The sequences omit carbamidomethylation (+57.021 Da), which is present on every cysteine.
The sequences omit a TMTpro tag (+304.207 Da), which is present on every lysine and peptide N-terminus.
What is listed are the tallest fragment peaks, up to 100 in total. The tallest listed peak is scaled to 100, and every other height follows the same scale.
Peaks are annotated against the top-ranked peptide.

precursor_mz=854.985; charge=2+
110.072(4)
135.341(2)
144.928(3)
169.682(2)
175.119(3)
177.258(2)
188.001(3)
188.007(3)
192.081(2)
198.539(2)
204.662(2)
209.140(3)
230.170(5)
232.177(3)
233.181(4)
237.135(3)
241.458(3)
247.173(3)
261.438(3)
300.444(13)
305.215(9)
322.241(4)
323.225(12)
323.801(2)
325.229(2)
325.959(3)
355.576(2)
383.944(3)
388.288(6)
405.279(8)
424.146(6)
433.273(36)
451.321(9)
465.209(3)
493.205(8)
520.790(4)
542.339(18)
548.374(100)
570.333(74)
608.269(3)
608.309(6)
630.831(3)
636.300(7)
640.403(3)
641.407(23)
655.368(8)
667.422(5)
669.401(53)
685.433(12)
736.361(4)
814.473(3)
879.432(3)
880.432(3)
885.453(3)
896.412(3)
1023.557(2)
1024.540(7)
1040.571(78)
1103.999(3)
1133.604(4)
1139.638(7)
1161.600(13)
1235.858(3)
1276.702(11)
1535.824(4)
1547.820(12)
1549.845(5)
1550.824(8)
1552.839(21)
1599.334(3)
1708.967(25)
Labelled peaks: 451.321 -> y1, 548.374 -> y2, 685.433 -> y3, 814.473 -> y4, 1040.571 -> y6, 520.790 -> y6^2, 1139.638 -> y7, 1276.702 -> y8, 433.273 -> b1, 570.333 -> b2, 669.401 -> b3, 1024.540 -> b6, 1161.600 -> b7, 667.422 -> y3-H2O, 405.279 -> a1, 542.339 -> a2, 641.407 -> a3, 1133.604 -> a7, 1708.967 -> precursor, 209.140 -> int(HV-CO), 237.135 -> int(HV), 493.205 -> int(PEEH), 110.072 -> H immonium, 305.215 -> tag ion
Candidates, best first:
- QHVPEEHPK, probability 99%
Mods: only the fixed ones; Chemical formula: C64[13C]14H123N17[15N]4O21; Calculated monoisotopic mass: 1707.9553 Da; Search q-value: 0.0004; Protein: Protein unc-45 homolog B (UNC45B, Q8IWX7); Residues: 604-612; Observed mass: 1707.955 Da

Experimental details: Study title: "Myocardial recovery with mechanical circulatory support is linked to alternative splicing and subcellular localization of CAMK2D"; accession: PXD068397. Source species: Homo sapiens. The protein sample was treated with trypsin for digestion. The experiment used Q Exactive HF-X as its mass spectrometer. Where isotope peaks gave a fragment's charge, it was converted to its singly charged m/z.